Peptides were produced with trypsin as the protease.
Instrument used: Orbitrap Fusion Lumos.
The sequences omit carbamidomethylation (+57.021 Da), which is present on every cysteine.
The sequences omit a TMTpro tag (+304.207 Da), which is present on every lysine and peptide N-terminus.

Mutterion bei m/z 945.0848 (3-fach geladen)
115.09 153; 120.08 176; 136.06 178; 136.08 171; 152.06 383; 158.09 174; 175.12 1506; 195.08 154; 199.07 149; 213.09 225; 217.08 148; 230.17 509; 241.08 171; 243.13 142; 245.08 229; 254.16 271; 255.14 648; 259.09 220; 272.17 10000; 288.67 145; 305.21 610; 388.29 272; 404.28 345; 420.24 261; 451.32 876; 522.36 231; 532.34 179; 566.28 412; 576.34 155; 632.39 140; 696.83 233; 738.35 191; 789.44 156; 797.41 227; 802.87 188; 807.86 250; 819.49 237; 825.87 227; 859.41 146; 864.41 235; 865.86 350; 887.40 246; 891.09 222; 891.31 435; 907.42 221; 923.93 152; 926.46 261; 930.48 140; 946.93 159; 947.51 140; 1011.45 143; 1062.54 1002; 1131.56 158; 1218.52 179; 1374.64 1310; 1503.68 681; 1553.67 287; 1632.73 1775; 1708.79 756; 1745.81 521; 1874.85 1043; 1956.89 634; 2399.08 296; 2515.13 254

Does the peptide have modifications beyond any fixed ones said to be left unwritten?
Yes. On the peptide: phosphorylation on S7 and oxidation on M14.

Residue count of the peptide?
The peptide is 20 residues long.

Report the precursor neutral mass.
Applying (m/z − 1.00728) × 3 yields 2832.233 Da.

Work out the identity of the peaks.
175.12 y1 +R, 272.17 y2 +P, 420.24 b1 +D, 576.34 b2 +R, 288.67 b2^2, 947.51 b5 +LEE, 1062.54 b6 +D, 865.86 b11^2, 158.09 y1-NH3, 254.16 y2-H2O, 255.14 y2-NH3, 797.41 y7-CH4SO, 926.46 y8-CH4SO, 930.48 b5-NH3, 1131.56 b7-H3PO4, 566.28 b7-H3PO4^2, 1374.64 b9-H3PO4, 1503.68 b10-H3PO4, 1632.73 b11-H3PO4, 1745.81 b12-H3PO4, 1874.85 b13-H3PO4, 1011.45 b14-H3PO4^2, 213.09 int. DP, 217.08 int. ED-CO, 241.08 int. EE-H2O, 243.13 int. LE, 245.08 int. ED, 259.09 int. EE, 305.21 tag ion

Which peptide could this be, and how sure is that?
  DRLEEDS(ph)QDEEIEM(ox)LVDDPR - 0.99

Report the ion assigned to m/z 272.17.
The annotation at m/z 272.17 is y2, which stands for the last 2 residues (PR), charge 1+.